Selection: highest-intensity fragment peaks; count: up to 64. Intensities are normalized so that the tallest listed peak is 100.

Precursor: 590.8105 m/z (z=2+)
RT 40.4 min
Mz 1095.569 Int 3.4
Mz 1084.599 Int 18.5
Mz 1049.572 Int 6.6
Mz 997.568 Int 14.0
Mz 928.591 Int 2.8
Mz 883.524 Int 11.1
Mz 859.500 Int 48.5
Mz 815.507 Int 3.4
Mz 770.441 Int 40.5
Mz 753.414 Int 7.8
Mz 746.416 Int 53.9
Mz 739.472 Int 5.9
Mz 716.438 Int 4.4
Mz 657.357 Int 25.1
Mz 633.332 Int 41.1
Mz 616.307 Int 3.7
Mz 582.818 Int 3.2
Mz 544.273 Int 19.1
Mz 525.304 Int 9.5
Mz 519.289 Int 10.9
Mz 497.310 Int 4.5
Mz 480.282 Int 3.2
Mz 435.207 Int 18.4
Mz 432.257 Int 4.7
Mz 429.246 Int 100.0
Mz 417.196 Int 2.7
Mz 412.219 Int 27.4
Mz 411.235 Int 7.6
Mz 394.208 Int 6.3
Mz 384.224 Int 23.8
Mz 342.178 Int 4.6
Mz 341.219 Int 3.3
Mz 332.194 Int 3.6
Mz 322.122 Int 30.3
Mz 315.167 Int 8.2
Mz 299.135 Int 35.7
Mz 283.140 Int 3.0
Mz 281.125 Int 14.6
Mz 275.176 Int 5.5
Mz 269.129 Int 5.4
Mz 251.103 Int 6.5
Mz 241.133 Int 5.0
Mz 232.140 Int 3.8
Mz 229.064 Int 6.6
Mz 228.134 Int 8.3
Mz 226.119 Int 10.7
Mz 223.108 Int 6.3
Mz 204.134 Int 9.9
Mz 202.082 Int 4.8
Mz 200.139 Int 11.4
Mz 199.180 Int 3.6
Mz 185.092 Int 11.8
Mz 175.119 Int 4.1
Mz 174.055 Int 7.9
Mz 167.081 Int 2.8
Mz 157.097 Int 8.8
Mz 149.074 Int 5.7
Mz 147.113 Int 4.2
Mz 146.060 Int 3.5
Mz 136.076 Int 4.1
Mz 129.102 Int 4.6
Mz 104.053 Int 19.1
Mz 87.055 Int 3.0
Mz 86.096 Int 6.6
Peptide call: MW[+3.9949]LINSSIGR (confidence 90%)
Modified residues: oxidation to kynurenine on W2
Formula: C51H85N15O15S
Mass error: -0.5 ppm
Bond coverage: 8 of 9
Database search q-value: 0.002
Precursor neutral mass: 1179.606 Da
Residues the ladder does not order: S7-I8
Annotated peaks:
Mz 1095.569 Int 3.4 <?>
Mz 1084.599 Int 18.5 <?>
Mz 1049.572 Int 6.6 <y9>
Mz 997.568 Int 14.0 <?>
Mz 928.591 Int 2.8 <?>
Mz 883.524 Int 11.1 <?>
Mz 859.500 Int 48.5 <y8>
Mz 815.507 Int 3.4 <?>
Mz 770.441 Int 40.5 <?>
Mz 753.414 Int 7.8 <?>
Mz 746.416 Int 53.9 <y7>
Mz 739.472 Int 5.9 <?>
Mz 716.438 Int 4.4 <?>
Mz 657.357 Int 25.1 <?>
Mz 633.332 Int 41.1 <y6>
Mz 616.307 Int 3.7 <y6-NH3>
Mz 582.818 Int 3.2 <?>
Mz 544.273 Int 19.1 <?>
Mz 525.304 Int 9.5 <?>
Mz 519.289 Int 10.9 <y5>
Mz 497.310 Int 4.5 <?>
Mz 480.282 Int 3.2 <?>
Mz 435.207 Int 18.4 <b3>
Mz 432.257 Int 4.7 <y4>
Mz 429.246 Int 100.0 <?>
Mz 417.196 Int 2.7 <b3-H2O>
Mz 412.219 Int 27.4 <?>
Mz 411.235 Int 7.6 <?>
Mz 394.208 Int 6.3 <?>
Mz 384.224 Int 23.8 <?>
Mz 342.178 Int 4.6 <?>
Mz 341.219 Int 3.3 <int. LIN>
Mz 332.194 Int 3.6 <?>
Mz 322.122 Int 30.3 <b2>
Mz 315.167 Int 8.2 <int. INS>
Mz 299.135 Int 35.7 <?>
Mz 283.140 Int 3.0 <?>
Mz 281.125 Int 14.6 <?>
Mz 275.176 Int 5.5 <?>
Mz 269.129 Int 5.4 <?>
Mz 251.103 Int 6.5 <?>
Mz 241.133 Int 5.0 <?>
Mz 232.140 Int 3.8 <y2>
Mz 229.064 Int 6.6 <?>
Mz 228.134 Int 8.3 <?>
Mz 226.119 Int 10.7 <?>
Mz 223.108 Int 6.3 <?>
Mz 204.134 Int 9.9 <?>
Mz 202.082 Int 4.8 <?>
Mz 200.139 Int 11.4 <?>
Mz 199.180 Int 3.6 <?>
Mz 185.092 Int 11.8 <?>
Mz 175.119 Int 4.1 <y1>
Mz 174.055 Int 7.9 <?>
Mz 167.081 Int 2.8 <?>
Mz 157.097 Int 8.8 <?>
Mz 149.074 Int 5.7 <?>
Mz 147.113 Int 4.2 <?>
Mz 146.060 Int 3.5 <?>
Mz 136.076 Int 4.1 <?>
Mz 129.102 Int 4.6 <?>
Mz 104.053 Int 19.1 <imm M>
Mz 87.055 Int 3.0 <imm N>
Mz 86.096 Int 6.6 <imm L/I>

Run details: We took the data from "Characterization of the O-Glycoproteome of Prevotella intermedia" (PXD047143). Organism(s): Prevotella intermedia ATCC 25611 = DSM 20706. Experimental condition: strain: ATCC 25611. Proteins were digested with trypsin. Instrument used: Orbitrap Fusion Lumos.